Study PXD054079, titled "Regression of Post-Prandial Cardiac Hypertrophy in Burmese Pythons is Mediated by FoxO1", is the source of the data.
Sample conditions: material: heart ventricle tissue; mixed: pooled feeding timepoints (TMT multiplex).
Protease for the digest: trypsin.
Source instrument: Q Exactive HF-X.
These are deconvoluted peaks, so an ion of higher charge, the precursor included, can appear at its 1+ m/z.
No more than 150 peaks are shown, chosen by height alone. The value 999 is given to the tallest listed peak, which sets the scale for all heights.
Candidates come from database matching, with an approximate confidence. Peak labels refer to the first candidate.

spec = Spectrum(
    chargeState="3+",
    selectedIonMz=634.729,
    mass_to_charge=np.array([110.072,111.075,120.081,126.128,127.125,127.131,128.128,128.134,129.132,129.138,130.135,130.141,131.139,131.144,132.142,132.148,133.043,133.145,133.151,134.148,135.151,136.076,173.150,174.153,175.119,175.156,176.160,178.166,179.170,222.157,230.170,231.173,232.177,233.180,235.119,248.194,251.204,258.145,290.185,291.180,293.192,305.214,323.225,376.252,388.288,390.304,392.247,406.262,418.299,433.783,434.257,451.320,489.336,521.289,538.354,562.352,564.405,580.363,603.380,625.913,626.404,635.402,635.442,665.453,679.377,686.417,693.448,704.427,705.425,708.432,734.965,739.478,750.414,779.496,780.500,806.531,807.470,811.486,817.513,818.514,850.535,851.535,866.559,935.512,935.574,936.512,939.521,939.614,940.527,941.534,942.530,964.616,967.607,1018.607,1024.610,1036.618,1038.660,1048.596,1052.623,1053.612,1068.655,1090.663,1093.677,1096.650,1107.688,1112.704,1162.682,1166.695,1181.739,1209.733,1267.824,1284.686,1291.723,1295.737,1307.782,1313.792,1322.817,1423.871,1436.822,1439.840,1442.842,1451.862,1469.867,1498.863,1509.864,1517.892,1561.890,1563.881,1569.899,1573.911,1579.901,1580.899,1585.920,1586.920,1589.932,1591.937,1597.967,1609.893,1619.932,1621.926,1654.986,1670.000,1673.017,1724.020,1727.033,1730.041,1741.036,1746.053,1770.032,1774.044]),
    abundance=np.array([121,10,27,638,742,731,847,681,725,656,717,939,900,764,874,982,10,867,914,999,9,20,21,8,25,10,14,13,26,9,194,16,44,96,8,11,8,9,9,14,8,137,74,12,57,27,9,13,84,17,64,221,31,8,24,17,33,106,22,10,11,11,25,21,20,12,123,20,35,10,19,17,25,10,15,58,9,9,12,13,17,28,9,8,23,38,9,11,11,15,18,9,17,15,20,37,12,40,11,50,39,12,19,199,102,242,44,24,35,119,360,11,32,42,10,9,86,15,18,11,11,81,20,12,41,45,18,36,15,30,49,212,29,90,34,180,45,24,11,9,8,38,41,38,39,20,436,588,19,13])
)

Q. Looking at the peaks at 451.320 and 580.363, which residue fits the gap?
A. The gap equals 129.043 and corresponds to glutamate (E), which has a residue mass of 129.043.

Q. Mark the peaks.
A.
y1 +K(+304.21) 451.320
y2 +E 580.363
y3 +L 693.448
y4 +I 806.531
y5 +E 935.574
y6 +T 1036.618
y7++ +K(+304.21) 734.965
b1 +(+304.21)-E 434.257
b2 +K(+304.21) 866.559
b2++ 433.783
b3 +T 967.607
b4 +E 1096.650
b5 +I 1209.733
b6 +L 1322.817
b7 +E 1451.862
y2-H2O 562.352
y6-H2O 1018.607
a1 406.262
a3 939.614
a4 1068.655
a5 1181.739
a7 1423.871
intact tag 305.214
reporter 126.128
reporter 127.125
reporter 127.131
reporter 128.128
reporter 128.134
reporter 129.132
reporter 129.138
reporter 130.135
reporter 130.141
reporter 131.139
reporter 131.144
reporter 132.142
reporter 132.148
reporter 133.145
reporter 133.151
reporter 134.148
reporter 135.151

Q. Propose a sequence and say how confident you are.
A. (+304.21)-EK(+304.21)TEILEK(+304.21)
Confidence in the match: 99%

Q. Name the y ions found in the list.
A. y1, y2, y3, y4, y5, y6 and y7.

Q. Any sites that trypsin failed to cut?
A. No cut occurred after K2, so the count is 1.

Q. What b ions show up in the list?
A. b1, b2, b3, b4, b5, b6 and b7.

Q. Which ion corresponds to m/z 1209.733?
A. The annotation at m/z 1209.733 is b5, which stands for the first 5 residues (EKTEI), charge 1+.